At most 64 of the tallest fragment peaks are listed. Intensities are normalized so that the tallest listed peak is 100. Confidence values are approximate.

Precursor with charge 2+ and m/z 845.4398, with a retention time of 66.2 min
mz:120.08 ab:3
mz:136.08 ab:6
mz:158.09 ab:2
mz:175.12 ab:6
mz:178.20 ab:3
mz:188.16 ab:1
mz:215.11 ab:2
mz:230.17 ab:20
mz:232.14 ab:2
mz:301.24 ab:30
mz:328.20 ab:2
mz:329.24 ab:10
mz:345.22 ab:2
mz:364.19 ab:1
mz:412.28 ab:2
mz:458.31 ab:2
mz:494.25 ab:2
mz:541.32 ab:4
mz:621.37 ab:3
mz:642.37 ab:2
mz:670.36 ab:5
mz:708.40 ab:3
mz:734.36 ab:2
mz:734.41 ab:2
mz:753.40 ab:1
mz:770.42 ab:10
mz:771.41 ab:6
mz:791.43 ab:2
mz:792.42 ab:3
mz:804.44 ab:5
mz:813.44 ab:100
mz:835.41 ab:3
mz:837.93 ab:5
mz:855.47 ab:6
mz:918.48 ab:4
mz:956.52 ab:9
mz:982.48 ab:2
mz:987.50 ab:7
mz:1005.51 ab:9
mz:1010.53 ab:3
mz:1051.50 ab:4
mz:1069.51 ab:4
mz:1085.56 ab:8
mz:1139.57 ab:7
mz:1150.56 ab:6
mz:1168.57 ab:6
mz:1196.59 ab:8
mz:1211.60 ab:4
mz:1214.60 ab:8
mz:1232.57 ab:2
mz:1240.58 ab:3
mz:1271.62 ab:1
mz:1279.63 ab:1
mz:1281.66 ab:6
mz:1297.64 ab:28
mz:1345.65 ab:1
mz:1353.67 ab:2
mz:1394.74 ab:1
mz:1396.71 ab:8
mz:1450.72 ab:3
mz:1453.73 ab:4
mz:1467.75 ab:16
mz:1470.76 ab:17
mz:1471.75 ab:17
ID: (tmt)-VM(ox)EETFSYLLGR
Estimated confidence: high
Modifications: a TMT 6/10/11-plex tag on the N-terminus and oxidation on M2; Monoisotopic mass: 1688.8646 Da; Mass error: +0.2 ppm; Bonds covered: 11 of 11; Order taken from the database: none
Peak labels: F immonium 120.08; Y immonium 136.08; y1-NH3 158.09; y1 175.12; y2-NH3 215.11; tag ion 230.17; y2 232.14; a1 301.24; y3-NH3 328.20; b1 329.24; y3 345.22; internal SYL 364.19; b2-CH4SO 412.28; y4 458.31; b3-CH4SO 541.32; y5 621.37; b4-CH4SO 670.36; y6 708.40; b4 734.36; b5-CH4SO 771.41; prec-CH4SO++ 813.44; b5 835.41; y7 855.47; b6-CH4SO 918.48; y8 956.52; b6 982.48; b7-CH4SO 1005.51; b7-H2O 1051.50; b7 1069.51; y9 1085.56; b8-CH4SO 1168.57; y10-H2O 1196.59; y10 1214.60; b8 1232.57; b9-CH4SO 1281.66; y11-CH4SO 1297.64; b9 1345.65; b10-CH4SO 1394.74

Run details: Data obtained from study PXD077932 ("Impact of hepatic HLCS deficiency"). The sample under study is from Mus musculus. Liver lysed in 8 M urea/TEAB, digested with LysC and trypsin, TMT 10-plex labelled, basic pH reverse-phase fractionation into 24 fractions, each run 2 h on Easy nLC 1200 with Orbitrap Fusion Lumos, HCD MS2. The sample: run type: fraction series; material: liver; genotype: Hlcs floxed; time: 24 h fasted; tmt mix: eGFP-injected control and iCre-injected Hlcs liver knockout; fraction: 6. Peptides were generated by digestion with trypsin. Mass spectrometer: Orbitrap Fusion Lumos. Fragmentation method: HCD.